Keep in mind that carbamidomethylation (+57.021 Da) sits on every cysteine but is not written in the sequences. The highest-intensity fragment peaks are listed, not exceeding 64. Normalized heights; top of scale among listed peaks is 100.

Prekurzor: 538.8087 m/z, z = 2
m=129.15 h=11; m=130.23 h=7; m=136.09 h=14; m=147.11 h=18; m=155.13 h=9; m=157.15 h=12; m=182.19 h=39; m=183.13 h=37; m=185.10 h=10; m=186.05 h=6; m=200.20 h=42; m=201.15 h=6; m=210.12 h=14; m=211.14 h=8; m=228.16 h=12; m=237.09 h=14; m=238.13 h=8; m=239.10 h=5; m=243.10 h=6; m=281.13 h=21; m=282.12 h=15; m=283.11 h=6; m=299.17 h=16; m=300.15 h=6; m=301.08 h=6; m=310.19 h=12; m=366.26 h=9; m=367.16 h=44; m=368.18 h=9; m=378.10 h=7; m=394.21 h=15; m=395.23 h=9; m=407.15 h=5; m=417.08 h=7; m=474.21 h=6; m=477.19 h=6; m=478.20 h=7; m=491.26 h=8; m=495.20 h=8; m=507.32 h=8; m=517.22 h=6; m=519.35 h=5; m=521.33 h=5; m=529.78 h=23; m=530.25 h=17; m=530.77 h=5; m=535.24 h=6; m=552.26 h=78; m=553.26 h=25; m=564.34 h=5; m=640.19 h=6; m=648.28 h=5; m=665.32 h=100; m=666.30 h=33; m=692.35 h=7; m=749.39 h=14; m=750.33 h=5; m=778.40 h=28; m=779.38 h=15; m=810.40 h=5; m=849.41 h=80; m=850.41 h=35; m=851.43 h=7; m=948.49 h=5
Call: QVAILGQGYK
Match probability: 99%
Also possible: none in contention
Modified residues: none; Chemical formula: C49H81N13O14; Calculated mass: 1075.6026 Da; Bonds covered: 9 of 9; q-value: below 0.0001; From protein: Uncharacterized protein (Tery_4197, Q10X23); Precursor neutral mass: 1075.603 Da
Fragment matches: y1-H2O at 129.15; imm(Y) at 136.09; y1 at 147.11; a2 at 200.20; b2-H2O at 210.12; b2 at 228.16; b3-H2O at 281.13; b3 at 299.17; y2 at 310.19; y3 at 367.16; y3 13C at 368.18; b4-H2O at 394.21; y4-H2O at 477.19; y4-NH3 at 478.20; y4 at 495.20; b5-H2O at 507.32; prec-H2O++ at 529.78; y5-NH3 at 535.24; y5 at 552.26; y5 13C at 553.26; b6-H2O at 564.34; y6-NH3 at 648.28; y6 at 665.32; y6 13C at 666.30; b7-H2O at 692.35; b8-H2O at 749.39; y7 at 778.40; y7 13C at 779.38; y8 at 849.41; y8 13C at 850.41; y9 at 948.49

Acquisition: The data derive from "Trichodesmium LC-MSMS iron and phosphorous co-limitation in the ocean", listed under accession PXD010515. Sample species: Trichodesmium erythraeum IMS101. Sample conditions: strain: IMS101. The sample was digested using trypsin. Instrument of acquisition: Orbitrap Fusion. Fragments were measured at unit resolution, so match them within 0.5 m/z.